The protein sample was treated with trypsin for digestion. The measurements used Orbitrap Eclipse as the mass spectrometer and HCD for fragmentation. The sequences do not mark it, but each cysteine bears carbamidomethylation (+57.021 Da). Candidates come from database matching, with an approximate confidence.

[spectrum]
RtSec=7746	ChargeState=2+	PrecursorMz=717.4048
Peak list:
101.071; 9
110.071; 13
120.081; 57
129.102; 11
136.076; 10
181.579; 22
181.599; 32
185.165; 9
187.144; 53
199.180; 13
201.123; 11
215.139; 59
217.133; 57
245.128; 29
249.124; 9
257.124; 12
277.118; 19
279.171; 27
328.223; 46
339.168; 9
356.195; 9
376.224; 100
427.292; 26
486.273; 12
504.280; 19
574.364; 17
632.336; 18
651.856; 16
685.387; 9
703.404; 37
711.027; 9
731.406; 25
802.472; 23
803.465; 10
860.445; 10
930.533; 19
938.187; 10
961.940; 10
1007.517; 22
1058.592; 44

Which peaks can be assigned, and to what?
* 101.071 = Q immonium
* 120.081 = F immonium
* 187.144 = a2
* 215.139 = b2
* 217.133 = internal PF-CO
* 245.128 = internal PF
* 249.124 = internal FE-CO
* 257.124 = internal QQ
* 277.118 = internal FE
* 279.171 = y2
* 328.223 = b3
* 356.195 = internal VQQ
* 376.224 = y3
* 427.292 = b4
* 486.273 = y4-H2O
* 504.280 = y4
* 574.364 = b5
* 632.336 = y5
* 685.387 = b6-H2O
* 703.404 = b6
* 731.406 = y6
* 802.472 = b7
* 860.445 = y7
* 930.533 = b8
* 1007.517 = y8
* 1058.592 = b9

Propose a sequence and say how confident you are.
TLLVFEVQQPFL
Confidence: 99%

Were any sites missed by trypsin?
No site was missed.